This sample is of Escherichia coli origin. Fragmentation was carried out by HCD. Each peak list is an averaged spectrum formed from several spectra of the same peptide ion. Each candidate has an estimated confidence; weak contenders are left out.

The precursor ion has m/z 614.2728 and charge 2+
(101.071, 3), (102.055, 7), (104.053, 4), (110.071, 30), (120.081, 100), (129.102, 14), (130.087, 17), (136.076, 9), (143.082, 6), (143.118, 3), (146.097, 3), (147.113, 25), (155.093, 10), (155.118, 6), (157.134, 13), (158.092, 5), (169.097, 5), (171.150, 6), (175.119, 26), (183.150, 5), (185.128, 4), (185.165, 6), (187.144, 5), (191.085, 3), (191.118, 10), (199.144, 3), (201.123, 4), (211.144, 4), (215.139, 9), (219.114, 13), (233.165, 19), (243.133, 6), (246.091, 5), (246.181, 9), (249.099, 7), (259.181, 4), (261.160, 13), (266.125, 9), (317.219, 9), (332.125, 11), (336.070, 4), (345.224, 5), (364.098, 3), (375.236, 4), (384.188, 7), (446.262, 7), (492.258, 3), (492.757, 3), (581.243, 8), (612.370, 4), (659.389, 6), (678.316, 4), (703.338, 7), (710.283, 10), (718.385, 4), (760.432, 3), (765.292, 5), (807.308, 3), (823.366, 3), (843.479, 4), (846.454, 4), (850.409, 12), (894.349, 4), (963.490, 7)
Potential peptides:
1. DCFALECEAVK (confidence 99%)
Modifications: none | Formula: C52H82N12O18S2 | Calculated monoisotopic mass: 1226.5311 Da | Bond coverage: 5 of 10 | Protein: Phosphoenolpyruvate synthase (ppsA, P23538) | Protein positions: 620-630 | Order not shown by the fragments: D1-L5, E6-C7
Assigned peaks:
  102.055 imm E
  120.081 imm F
  129.102 y(1)-H2O
  130.087 y(1)-NH3
  147.113 y(1)
  246.181 y(2)
  317.219 y(3)
  446.262 y(4)
  678.316 y(6)